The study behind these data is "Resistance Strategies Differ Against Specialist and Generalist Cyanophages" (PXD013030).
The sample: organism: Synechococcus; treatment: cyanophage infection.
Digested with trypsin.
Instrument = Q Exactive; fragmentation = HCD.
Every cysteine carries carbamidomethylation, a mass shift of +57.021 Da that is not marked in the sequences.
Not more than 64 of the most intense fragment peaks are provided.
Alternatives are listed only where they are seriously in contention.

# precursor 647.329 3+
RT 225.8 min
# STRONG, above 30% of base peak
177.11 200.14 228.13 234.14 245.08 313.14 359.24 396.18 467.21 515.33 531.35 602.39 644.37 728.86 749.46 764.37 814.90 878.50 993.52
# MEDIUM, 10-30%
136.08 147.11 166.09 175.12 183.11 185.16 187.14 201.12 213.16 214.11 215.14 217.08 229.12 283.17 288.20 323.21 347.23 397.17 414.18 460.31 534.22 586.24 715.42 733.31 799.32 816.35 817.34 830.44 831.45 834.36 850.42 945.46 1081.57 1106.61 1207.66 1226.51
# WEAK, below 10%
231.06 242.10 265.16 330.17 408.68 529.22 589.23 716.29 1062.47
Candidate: NLDDAGFTIDEFAALLSK (prob. 0.99)
PTMs: none
Theoretical neutral mass: 1938.9575 Da
Intensity explained: 40%
Cleavages seen: 14 of 17
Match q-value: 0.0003
Order taken from the database: N1-L2, D3-A5
Peak assignments: [(993.52, "y9"), (602.39, "y6"), (749.46, "y7"), (200.14, "a2"), (531.35, "y5"), (234.14, "y2"), (878.50, "y8"), (228.13, "b2"), (347.23, "y3"), (460.31, "y4"), (816.35, "b8-H2O"), (817.34, "b8-NH3"), (834.36, "b8"), (1106.61, "y10"), (733.31, "b7"), (147.11, "y1"), (586.24, "b6"), (1207.66, "y11"), (1062.47, "b10"), (716.29, "b7-NH3"), (330.17, "int(TID)"), (529.22, "b5")]